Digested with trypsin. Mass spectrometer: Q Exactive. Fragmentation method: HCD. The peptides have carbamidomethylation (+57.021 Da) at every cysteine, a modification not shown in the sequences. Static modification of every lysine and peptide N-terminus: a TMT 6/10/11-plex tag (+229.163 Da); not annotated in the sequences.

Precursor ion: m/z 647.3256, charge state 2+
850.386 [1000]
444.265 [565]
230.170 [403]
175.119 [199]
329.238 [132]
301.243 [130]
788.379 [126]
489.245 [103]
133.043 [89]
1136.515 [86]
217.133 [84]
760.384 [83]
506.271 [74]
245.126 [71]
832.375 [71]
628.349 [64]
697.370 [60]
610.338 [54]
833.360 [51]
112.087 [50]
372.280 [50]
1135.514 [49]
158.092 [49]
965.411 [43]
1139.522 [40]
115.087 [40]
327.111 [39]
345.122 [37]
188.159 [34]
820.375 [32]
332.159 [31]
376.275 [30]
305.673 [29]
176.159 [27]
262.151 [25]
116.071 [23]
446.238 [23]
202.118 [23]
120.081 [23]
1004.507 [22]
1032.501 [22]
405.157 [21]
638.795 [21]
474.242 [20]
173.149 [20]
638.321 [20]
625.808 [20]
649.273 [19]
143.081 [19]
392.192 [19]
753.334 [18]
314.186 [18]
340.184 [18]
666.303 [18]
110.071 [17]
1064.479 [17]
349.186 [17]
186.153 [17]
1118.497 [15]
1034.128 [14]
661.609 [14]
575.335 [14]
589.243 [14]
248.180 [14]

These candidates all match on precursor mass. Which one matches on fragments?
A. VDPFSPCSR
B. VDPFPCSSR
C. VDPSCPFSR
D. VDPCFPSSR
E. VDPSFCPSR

The answer is VDPSCPFSR, option C.

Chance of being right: 99%
Fragment matches:
- y(7), 850.386
- b(2), 444.265
- cleaved tag, 230.170
- y(1), 175.119
- b(1), 329.238
- a(1), 301.243
- b(5), 788.379
- y(4)-NH3, 489.245
- imm C(cam), 133.043
- a(5), 760.384
- y(4), 506.271
- y(2)-NH3, 245.126
- y(7)-H2O, 832.375
- b(4), 628.349
- b(4)-H2O, 610.338
- y(7)-NH3, 833.360
- imm R-NH3, 112.087
- y(1)-NH3, 158.092
- y(8), 965.411
- int. PSC-H2O, 327.111
- int. PSC, 345.122
- int. PFS, 332.159
- y(2), 262.151
- imm F, 120.081
- a(7), 1004.507
- b(7), 1032.501
- int. CPF, 405.157
- precursor-H2O²⁺, 638.321
- y(5)-NH3, 649.273
- y(3)-NH3, 392.192
- y(6), 753.334
- y(5), 666.303
- int. PSCPF, 589.243